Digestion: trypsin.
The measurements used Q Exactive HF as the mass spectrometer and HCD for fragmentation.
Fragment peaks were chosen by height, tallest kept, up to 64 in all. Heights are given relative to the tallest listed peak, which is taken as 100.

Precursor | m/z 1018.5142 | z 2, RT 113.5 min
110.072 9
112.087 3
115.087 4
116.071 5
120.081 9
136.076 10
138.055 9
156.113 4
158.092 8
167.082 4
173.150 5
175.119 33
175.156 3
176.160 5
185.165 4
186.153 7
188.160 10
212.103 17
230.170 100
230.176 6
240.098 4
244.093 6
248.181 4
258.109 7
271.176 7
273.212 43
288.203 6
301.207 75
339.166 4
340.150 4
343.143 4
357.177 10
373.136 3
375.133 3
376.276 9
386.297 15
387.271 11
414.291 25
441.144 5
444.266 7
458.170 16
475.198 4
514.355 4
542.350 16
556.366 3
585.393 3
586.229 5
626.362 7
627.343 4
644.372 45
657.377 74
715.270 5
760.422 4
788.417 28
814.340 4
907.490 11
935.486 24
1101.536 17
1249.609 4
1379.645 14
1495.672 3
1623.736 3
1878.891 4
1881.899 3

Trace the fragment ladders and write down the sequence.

The neutral mass is 2035.014 Da for the 2+ precursor at m/z 1018.5142.

For the y series, read from the C-terminus and start from water plus a proton (19.018):
y1 175.119: +156.101 = R
y2 288.203: +113.084 = L/I
y3 387.271: +99.068 = V
y5 644.372: +257.101 = a gap that fits A + W, or C(+57.02) + P, or E + Q (order open)
y 1101.536: +457.164 = an unread stretch
y 1379.645: +278.109 = a gap that fits D + Y, or F + M (order open)
MH+ exceeds the last y ion by 656.38, corresponding to an unread stretch

The b ions, taken from the N-terminus, build up from a proton (1.007):
b1 301.207: +300.200 = A with the terminal +229.16
b2 414.291: +113.084 = L/I
b3 542.350: +128.059 = Q
b4 657.377: +115.027 = D
b5 788.417: +131.040 = M
b6 935.486: +147.069 = F

That gives (+229.16)-ALQDMF[457.164][257.101]VLR; these steps do not settle the rest. I and L are not distinguished.

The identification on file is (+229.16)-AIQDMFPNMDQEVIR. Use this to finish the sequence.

457.164 Da is PNMD, whose residues add up to 457.163.
257.101 Da is QE, whose residues add up to 257.101.
The peptide's calculated mass is 2035.007 Da.

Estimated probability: 99%
Ions assigned: 230.170: intact tag, 301.207: b1, 657.377: b4, 644.372: y5, 273.212: a1, 175.119: y1, 788.417: b5, 414.291: b2, 935.486: b6, 1101.536: y9, 212.103: int. PN, 458.170: int. PNMD, 542.350: b3, 386.297: a2, 1379.645: y11, 907.490: a6, 387.271: y3, 357.177: int. IQD, 120.081: immonium F, 158.092: y1-NH3, 258.109: int. QE, 271.176: y2-NH3, 626.362: y5-H2O, 244.093: int. QD, 288.203: y2, 715.270: int. PNMDQE, 586.229: int. PNMDQ, 627.343: y5-NH3, 343.143: int. PNM, 514.355: a3, 760.422: a5, 240.098: int. QE-H2O, 373.136: int. DQE, 375.133: int. QDM, 112.087: immonium R-NH3